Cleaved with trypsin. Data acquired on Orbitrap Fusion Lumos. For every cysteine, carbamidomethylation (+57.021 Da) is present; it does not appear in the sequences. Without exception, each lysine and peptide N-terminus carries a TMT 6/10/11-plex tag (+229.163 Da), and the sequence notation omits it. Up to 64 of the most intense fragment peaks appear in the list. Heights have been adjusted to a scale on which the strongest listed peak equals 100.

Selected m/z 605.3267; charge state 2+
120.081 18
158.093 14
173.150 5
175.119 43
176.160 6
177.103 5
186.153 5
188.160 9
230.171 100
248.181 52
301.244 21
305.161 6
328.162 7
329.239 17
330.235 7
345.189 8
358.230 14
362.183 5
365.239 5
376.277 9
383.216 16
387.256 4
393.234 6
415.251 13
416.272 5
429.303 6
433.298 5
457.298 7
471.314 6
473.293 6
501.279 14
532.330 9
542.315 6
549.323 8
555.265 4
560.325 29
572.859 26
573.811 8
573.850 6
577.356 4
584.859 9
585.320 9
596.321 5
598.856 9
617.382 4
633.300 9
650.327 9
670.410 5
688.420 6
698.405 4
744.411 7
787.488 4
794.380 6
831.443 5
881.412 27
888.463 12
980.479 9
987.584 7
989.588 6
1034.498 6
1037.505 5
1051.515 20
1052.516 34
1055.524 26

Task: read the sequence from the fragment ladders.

The precursor has m/z 605.3267 and charge 2+, which gives a neutral mass of 1208.639 Da.

y ions read from the C-terminal end; the starting point is water plus a proton (19.018):
y1 175.119: +156.101 = R
y ion 650.327: +475.208 = residues left unassigned
y ion 794.380: +144.053 = perhaps G + S (order unknown)
y ion 881.412: +87.032 = S
From the final y ion to the whole peptide (MH+): 328.23 = V with the terminal +229.16

The b series is read from the N-terminus and starts from a proton (1.007):
b1 329.239: +328.232 = V with the terminal +229.16
b2 416.272: +87.033 = S
b3 473.293: +57.021 = G
b4 560.325: +87.032 = S
b6 744.411: +184.086 = perhaps P + S (order unknown)
b7 831.443: +87.032 = S
b8 888.463: +57.020 = G
From the final b ion to the full peptide (MH+, water subtracted): 303.17 = perhaps F + R (order unknown)

Joining the ladders at b 888.463 and y 175.119: 147.07 = F

The steps fix VSGS<184.086>SGFR, where a mass stands for residues that they leave open.

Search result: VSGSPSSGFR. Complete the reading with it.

184.086: PS, 184.085 by calculation
The peptide's calculated mass is 1208.635 Da.

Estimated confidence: secure
Fragment matches: 175.119 y1 | 650.327 y6 | 794.380 y8 | 881.412 y9 | 329.239 b1 | 416.272 b2 | 473.293 b3 | 560.325 b4 | 744.411 b6 | 831.443 b7 | 888.463 b8 | 158.093 y1-17 | 305.161 y2-17 | 362.183 y3-17 | 633.300 y6-17 | 542.315 b4-18 | 301.244 a1 | 532.330 a4 | 596.321 precursor-18^2+ | 120.081 F immonium | 230.171 tag ion